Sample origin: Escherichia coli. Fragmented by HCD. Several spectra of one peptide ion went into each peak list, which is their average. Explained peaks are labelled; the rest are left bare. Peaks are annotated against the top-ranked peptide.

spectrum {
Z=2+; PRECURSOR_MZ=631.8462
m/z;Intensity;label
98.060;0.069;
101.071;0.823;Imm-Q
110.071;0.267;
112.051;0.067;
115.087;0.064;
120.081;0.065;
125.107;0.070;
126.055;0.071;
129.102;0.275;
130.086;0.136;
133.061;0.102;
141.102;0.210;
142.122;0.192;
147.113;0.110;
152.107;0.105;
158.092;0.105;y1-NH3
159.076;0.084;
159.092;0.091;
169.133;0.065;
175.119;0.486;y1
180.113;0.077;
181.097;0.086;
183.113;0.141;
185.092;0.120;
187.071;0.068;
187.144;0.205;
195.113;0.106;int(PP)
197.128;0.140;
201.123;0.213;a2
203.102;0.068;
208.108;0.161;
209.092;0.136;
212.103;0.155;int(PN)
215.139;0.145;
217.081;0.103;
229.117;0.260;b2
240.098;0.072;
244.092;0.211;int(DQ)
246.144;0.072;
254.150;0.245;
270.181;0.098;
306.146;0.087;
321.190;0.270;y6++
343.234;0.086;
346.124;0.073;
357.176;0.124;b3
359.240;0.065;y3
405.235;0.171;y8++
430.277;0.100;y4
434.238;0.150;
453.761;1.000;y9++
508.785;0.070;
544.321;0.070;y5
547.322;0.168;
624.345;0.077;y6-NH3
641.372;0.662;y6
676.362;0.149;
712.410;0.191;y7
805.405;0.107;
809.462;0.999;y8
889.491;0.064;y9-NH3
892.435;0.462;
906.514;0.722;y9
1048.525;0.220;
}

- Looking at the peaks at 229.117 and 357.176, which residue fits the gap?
  Between the peaks lies a gap of 128.059, matching glutamine (Q), for which the residue mass is 128.059.

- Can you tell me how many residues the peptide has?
  Length: 12 residues.

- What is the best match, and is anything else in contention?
  1. LDQPPAPNAALR, 0.99

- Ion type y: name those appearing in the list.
  y1, y3, y4, y5, y6, y7, y8 and y9.

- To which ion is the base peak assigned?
  mz=453.761; ion=y9++; description=the last 9 residues (PPAPNAALR), charge 2+

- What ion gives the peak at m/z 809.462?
  m/z 809.462 is assigned as y8, that is, the last 8 residues (PAPNAALR), charge 1+.

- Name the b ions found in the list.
  b2 and b3.